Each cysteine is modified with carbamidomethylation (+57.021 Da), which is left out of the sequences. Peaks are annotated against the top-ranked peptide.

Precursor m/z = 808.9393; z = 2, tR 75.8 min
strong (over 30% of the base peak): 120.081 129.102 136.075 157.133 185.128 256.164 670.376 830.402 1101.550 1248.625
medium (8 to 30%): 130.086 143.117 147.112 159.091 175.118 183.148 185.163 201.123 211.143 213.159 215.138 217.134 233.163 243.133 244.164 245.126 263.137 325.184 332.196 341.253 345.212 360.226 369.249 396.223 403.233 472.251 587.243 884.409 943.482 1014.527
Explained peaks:
120.08	imm. F
129.10	y(1)-H2O
130.09	y(1)-NH3
147.11	y(1)
157.13	a(2)
185.13	b(2)
215.14	int. LT
244.16	y(2)
256.16	b(3)
332.20	int. AIF
341.25	a(4)
345.21	y(3)
369.25	b(4)
472.25	y(8)++
670.38	y(6)
830.40	y(7)
943.48	y(8)
1014.53	y(9)
1101.55	y(10)
1248.63	y(11)
Sequence: ALAIFSAICPDLTPK
Reliability: secure
Molecular formula: C74H121N17O21S
Monoisotopic mass: 1615.8644 Da
Matched intensity: 70%
Cleavages seen: 11 of 14
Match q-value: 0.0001
Protein: S-methyl-5-thioribose kinase (mtnK, A0A1J5JLA0)
Organism: Neomoorella thermoacetica
Neutral mass: 1615.864 Da

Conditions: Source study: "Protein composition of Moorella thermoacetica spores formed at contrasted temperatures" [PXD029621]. In terms of species, the sample is from Moorella thermoacetica ATCC 39073. Experimental condition: strain: ATCC 39073; material: spores; treatment: sporulation at 55 °C; medium: meat liver agar; extract: total spore protein extract. Proteins were cut into peptides with trypsin. Instrument: Exactive Plus; fragmentation: HCD.